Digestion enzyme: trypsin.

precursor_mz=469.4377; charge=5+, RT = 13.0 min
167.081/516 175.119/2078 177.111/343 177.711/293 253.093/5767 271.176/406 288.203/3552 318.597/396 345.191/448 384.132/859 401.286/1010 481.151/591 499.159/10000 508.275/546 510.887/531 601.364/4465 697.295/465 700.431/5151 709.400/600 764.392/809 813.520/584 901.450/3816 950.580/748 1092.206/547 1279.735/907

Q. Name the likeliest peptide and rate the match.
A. DHMDMPSLHSLEHLVAEIIR (0.99)

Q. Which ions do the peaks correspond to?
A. b4 = 499.159 | b2 = 253.093 | y6 = 700.431 | y5 = 601.364 | y2 = 288.203 | y1 = 175.119 | y3 = 401.286 | y11 = 1279.735 | b3 = 384.132 | y8 = 950.580 | b4-H2O = 481.151 | y7 = 813.520 | b13+++ = 510.887 | b12++ = 697.295 | y2-NH3 = 271.176

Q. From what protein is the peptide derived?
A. S-ribosylhomocysteine lyase (luxS, O24931, Helicobacter pylori), residues 50 to 69.

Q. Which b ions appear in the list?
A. b2, b3, b4, b12 and b13.

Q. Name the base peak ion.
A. The ion b4 gives the peak at m/z 499.159; it corresponds to the first 4 residues (DHMD), charge 1+.

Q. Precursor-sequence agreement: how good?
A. The calculated m/z comes out at 469.4375, for an error of +0.4 ppm.